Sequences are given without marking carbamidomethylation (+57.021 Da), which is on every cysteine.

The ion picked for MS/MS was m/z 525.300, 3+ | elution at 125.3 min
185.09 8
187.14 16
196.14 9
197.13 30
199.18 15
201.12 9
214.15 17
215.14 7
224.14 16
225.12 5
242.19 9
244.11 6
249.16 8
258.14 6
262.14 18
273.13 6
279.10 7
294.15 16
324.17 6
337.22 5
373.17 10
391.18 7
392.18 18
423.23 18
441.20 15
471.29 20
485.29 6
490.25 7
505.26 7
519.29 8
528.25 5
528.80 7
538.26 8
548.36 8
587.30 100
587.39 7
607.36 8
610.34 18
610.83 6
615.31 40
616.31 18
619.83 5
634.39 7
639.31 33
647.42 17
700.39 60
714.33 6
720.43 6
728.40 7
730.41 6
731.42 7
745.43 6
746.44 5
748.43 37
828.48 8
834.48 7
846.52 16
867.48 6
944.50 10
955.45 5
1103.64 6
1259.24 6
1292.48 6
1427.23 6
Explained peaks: 262.14 [y2 +DK], 391.18 [y3 +E], 490.25 [y4 +V], 587.30 [y5 +P], 294.15 [y5++], 700.39 [y6 +L], 828.48 [y7 +K], 471.29 [y8++ +L], 528.80 [y9++ +D], 610.34 [y10++ +Y], 373.17 [y3-H2O], 224.14 [b2-H2O], 225.12 [b2-NH3], 337.22 [b3-H2O], 615.31 [b5-H2O], 616.31 [b5-NH3], 728.40 [b6-H2O], 485.29 [b8-H2O++], 214.15 [a2], 519.29 [precursor-H2O+++], 197.13 [internal-PV], 242.19 [internal-LK], 279.10 [internal-YD], 392.18 [internal-LYD], 441.20 [internal-PVED], 505.26 [internal-LLYD]
Proposed sequence: QLLYDLKLPVEDK (99%)
Matched intensity: 57%
Source protein: C-1-tetrahydrofolate synthase, cytoplasmic (MTHFD1, P11586)
Residues: 813-825
Taxon: Homo sapiens
Measured neutral mass: 1572.878 Da
Residues the ladder does not order: Q1-L3, D12-K13

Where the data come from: Organism(s): Homo sapiens. Sample details: material: cell lysate tryptic digest; method: 1D RP UHPLC-MS/MS, 240 min gradient. Method used for fragmentation: HCD.